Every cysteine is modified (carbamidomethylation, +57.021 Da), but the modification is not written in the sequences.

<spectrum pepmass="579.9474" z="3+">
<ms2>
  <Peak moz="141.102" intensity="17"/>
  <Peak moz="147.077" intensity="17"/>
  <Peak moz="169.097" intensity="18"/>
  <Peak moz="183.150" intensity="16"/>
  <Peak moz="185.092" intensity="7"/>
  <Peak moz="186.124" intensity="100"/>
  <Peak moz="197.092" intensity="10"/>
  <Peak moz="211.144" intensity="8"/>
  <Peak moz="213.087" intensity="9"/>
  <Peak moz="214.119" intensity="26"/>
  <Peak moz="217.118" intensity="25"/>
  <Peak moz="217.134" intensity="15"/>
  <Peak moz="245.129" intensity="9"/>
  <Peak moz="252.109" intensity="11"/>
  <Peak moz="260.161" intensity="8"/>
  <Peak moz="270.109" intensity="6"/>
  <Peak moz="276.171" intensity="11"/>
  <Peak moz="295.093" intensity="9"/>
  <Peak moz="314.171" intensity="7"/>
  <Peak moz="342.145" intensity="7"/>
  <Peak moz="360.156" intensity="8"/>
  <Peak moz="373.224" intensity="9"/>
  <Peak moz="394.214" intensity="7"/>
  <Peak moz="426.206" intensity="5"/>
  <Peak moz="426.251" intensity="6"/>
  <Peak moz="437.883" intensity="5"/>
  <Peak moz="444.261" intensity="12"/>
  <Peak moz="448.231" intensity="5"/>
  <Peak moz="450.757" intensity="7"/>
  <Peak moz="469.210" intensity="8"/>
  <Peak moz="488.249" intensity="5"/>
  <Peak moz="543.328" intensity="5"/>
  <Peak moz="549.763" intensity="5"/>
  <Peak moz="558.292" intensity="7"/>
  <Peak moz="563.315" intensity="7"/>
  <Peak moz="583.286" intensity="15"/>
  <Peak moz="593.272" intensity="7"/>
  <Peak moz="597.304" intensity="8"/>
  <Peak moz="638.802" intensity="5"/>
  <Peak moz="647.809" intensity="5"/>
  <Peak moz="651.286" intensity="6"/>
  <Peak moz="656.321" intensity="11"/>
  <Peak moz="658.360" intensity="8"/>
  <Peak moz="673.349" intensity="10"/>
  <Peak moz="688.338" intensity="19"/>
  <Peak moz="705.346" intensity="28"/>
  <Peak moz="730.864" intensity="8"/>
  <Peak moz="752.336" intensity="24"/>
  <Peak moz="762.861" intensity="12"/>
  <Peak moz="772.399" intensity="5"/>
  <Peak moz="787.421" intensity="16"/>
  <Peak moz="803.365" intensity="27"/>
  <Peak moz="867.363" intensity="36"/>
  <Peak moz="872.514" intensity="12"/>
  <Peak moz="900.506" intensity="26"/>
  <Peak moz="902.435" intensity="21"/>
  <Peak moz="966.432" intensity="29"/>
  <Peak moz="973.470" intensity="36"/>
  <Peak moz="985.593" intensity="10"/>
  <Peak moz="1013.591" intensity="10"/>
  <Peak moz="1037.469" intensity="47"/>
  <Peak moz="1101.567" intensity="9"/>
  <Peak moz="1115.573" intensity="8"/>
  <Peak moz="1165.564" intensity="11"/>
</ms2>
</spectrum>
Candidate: NVDPFKAVDTNRASM[Oxidation]G
Probability: 99%
Runners-up: none
Mods: oxidation on M15
Precursor error: +3.0 ppm
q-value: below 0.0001
Observed mass: 1736.820 Da
Fragment assignments:
651.29  y6
752.34  y7 +T
867.36  y8 +D
966.43  y9 +V
1037.47  y10 +A
1165.56  y11 +K
583.29  y11²⁺
705.35  y13²⁺ +PF
762.86  y14²⁺ +D
214.12  b2 +NV
772.40  b7
688.34  y7-CH4SO
803.37  y8-CH4SO
902.44  y9-CH4SO
973.47  y10-CH4SO
1101.57  y11-CH4SO
647.81  y12-H2O²⁺
673.35  y13-CH4SO²⁺
730.86  y14-CH4SO²⁺
197.09  b2-NH3
186.12  a2
360.16  internal-DPF
373.22  internal-PFK
444.26  internal-PFKA
488.25  internal-DPFK
543.33  internal-PFKAV
658.36  internal-PFKAVD

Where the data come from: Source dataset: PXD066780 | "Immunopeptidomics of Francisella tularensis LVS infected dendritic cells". The peptides were analyzed without enzymatic digestion. Measurements were performed with Q Exactive as the instrument.